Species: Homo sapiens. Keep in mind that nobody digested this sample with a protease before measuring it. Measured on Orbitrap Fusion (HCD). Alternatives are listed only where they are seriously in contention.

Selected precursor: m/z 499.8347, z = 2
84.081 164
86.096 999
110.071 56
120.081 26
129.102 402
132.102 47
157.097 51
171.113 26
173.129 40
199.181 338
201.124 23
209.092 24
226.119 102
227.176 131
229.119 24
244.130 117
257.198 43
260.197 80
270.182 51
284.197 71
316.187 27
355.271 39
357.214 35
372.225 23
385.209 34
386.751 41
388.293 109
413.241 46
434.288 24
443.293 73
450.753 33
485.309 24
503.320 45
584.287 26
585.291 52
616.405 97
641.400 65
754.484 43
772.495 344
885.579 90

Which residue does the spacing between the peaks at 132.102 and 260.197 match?
The gap comes to 128.095. The residue that fits is lysine (K), residue mass 128.095.

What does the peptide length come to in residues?
Peptide length = 9 residues.

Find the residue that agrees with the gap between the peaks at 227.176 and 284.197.
It works out to 57.021, which fits glycine (G) (residue mass 57.021).

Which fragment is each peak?
132.102 is y_1+ +L, 260.197 is y_2+ +K, 388.293 is y_3+ +K, 503.320 is y_4+ +D, 616.405 is y_5+ +I, 772.495 is y_7+ +GV, 386.751 is y_7++, 885.579 is y_8+ +L, 443.293 is y_8++, 227.176 is b_2+ +IL, 284.197 is b_3+ +G, 434.288 is b_8++, 485.309 is y_4-H2O+, 754.484 is y_7-H2O+, 199.181 is a_2+, 129.102 is int. GV-CO, 157.097 is int. GV, 171.113 is int. LG, 201.124 is int. ID-CO, 229.119 is int. ID, 244.130 is int. DK, 257.198 is int. KK, 270.182 is int. LGV, 357.214 is int. IDK, 372.225 is int. DKK, 385.209 is int. GVID, 84.081 is imm. K-NH3, 86.096 is imm. L/I

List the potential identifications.
* ILGVIDKKL, 0.99

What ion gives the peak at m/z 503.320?
mz=503.320; ion=y_4+; description=the last 4 residues (DKKL), charge 1+

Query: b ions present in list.
b2, b3 and b8.

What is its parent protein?
Caprin-1 (CAPRIN1, Q14444), residues 57 to 65.

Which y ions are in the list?
y1, y2, y3, y4, y5, y7 and y8.